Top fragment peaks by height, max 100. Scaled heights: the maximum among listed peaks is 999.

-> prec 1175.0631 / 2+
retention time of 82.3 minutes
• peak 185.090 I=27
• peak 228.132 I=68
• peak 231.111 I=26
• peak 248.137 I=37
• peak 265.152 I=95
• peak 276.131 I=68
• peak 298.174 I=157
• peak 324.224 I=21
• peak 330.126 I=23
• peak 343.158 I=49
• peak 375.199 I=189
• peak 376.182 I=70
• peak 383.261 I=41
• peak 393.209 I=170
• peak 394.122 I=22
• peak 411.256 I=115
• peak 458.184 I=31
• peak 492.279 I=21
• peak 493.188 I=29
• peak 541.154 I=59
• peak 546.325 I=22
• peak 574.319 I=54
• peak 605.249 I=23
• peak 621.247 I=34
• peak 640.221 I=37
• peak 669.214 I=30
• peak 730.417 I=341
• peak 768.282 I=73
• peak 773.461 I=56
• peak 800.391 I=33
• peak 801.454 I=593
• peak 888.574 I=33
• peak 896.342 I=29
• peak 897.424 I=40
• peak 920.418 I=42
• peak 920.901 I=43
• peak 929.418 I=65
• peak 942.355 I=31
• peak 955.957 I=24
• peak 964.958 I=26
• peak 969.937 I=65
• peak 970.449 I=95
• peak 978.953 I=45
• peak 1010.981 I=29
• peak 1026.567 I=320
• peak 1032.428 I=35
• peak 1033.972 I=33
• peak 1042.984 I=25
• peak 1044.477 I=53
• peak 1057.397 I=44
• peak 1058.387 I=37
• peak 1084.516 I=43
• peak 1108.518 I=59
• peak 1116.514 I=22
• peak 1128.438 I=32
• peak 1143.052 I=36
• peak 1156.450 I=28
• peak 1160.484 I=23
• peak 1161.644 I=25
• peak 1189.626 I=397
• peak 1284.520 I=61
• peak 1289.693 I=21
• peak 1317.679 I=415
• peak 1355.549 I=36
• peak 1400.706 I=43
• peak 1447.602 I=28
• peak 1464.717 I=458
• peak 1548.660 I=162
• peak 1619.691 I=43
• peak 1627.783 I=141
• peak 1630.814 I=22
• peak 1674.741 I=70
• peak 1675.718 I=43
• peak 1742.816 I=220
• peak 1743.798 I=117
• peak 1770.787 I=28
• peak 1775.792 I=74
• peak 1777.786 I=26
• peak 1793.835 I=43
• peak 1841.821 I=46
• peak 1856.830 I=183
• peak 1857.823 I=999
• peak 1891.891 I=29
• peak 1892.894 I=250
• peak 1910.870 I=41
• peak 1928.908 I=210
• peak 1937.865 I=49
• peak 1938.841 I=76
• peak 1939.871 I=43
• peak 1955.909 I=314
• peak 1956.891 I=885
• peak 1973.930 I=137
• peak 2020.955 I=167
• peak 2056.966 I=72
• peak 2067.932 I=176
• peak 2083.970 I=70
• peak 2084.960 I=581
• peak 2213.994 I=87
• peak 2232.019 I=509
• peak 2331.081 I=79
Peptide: SPLLYRAPQYQM(+15.99)YDDVQFV, high
PTMs: oxidation on M12; Molecular formula: C108H157N25O32S; Precursor mass error: -1.3 ppm; Bond coverage: 16 of 18; Protein's organism: Caenorhabditis elegans; Neutral mass: 2348.112 Da; Stretches of unproven order: S1-P2, P8-Q9
Explained peaks: b(2) at 185.09, internal VQ at 228.13, internal QF-CO at 248.14, y(2) at 265.15, internal QF at 276.13, b(3) at 298.17, internal PLL at 324.22, internal DDV at 330.13, internal DVQ at 343.16, y(3)-H2O at 375.20, y(3)-NH3 at 376.18, a(4) at 383.26, y(3) at 393.21, internal YDD at 394.12, b(4) at 411.26, internal DDVQ at 458.18, y(4) at 492.28, internal YDDV at 493.19, internal M(+15.99)YDD at 541.15, a(5) at 546.33, b(5) at 574.32, b(6) at 730.42, a(7) at 773.46, b(7) at 801.45, b(15)-H2O^2+ at 920.42, b(15)-NH3^2+ at 920.90, b(15)^2+ at 929.42, y(15)^2+ at 969.94, b(16)-NH3^2+ at 970.45, b(16)^2+ at 978.95, b(9) at 1026.57, y(8) at 1032.43, b(17)-H2O^2+ at 1033.97, b(17)^2+ at 1042.98, b(18)^2+ at 1116.51, precursor-CH4SO^2+ at 1143.05, y(9) at 1160.48, b(10) at 1189.63, a(11) at 1289.69, b(11) at 1317.68, b(12) at 1464.72, y(12) at 1548.66, y(13) at 1619.69, b(13) at 1627.78, b(14) at 1742.82, y(14) at 1775.79, b(15)-CH4SO at 1793.84, b(15) at 1857.82, b(16)-CH4SO at 1892.89, a(16) at 1928.91, y(15) at 1938.84, b(16)-NH3 at 1939.87, b(16) at 1956.89, b(17)-CH4SO at 2020.96, a(17) at 2056.97, b(17)-NH3 at 2067.93, b(17) at 2084.96, b(18)-H2O at 2213.99, b(18) at 2232.02

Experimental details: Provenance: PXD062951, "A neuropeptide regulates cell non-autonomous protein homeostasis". Organism: Caenorhabditis elegans. Sample details: material: whole worms (adult hermaphrodites); time: day 2 of adulthood; medium: liquid culture with E. coli OP50; extract: methanol/water/acetic acid peptide extract, delipidated, size-excluded, C18 desalted. Digestion protocol: none (no protease). Instrument | Q Exactive.